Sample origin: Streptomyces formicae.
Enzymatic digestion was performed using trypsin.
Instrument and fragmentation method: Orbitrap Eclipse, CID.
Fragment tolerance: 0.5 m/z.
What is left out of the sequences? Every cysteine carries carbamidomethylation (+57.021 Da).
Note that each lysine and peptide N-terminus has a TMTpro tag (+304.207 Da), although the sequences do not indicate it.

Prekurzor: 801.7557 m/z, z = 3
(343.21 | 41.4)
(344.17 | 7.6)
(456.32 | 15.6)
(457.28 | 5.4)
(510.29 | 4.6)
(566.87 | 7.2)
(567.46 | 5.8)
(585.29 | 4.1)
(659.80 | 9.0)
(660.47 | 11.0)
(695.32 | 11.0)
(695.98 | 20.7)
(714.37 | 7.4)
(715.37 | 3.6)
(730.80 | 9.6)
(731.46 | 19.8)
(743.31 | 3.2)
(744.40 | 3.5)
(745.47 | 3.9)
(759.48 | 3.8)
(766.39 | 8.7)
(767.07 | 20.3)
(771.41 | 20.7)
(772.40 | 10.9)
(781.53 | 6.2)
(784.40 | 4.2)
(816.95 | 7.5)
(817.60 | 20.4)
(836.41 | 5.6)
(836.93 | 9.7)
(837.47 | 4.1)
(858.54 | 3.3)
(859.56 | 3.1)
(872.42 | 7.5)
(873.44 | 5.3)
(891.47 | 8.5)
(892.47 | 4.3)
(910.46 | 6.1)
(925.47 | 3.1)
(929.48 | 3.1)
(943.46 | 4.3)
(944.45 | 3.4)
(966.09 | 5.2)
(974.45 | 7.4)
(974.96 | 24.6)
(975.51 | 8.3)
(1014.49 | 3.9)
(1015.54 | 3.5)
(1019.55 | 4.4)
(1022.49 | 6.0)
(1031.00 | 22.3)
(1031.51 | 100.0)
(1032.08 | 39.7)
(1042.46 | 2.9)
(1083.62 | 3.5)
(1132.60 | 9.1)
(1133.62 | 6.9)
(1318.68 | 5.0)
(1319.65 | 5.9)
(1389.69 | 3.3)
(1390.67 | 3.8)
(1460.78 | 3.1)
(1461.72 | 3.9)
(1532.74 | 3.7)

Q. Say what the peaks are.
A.
mz,ion
343.21,y(3)
456.32,y(4)
585.29,y(5)
714.37,y(6)
771.41,y(7)
872.42,y(8)
943.46,y(9)
1014.49,y(10)
891.47,b(6)
1019.55,b(8)
1132.60,b(9)
1318.68,b(10)
659.80,b(10)^2
1389.69,b(11)
695.32,b(11)^2
1460.78,b(12)
730.80,b(12)^2
766.39,b(13)^2
816.95,b(14)^2
974.96,b(17)^2
1031.51,b(18)^2
925.47,y(9)-H2O
836.41,b(15)-H2O^2
457.28,y(4) 13C
715.37,y(6) 13C
772.40,y(7) 13C
892.47,b(6) 13C
1133.62,b(9) 13C

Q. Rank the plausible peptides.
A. EGAETVGALWAAATGEEIPAR
Posterior probability: 0.99
Alternative assignments: none close

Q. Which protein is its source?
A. DUF5107 domain-containing protein (KY5_6833, A0A291QJF6), residues 627 to 647.

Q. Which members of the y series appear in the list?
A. y3, y4, y5, y6, y7, y8, y9 and y10.

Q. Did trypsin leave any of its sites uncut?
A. Count: 0.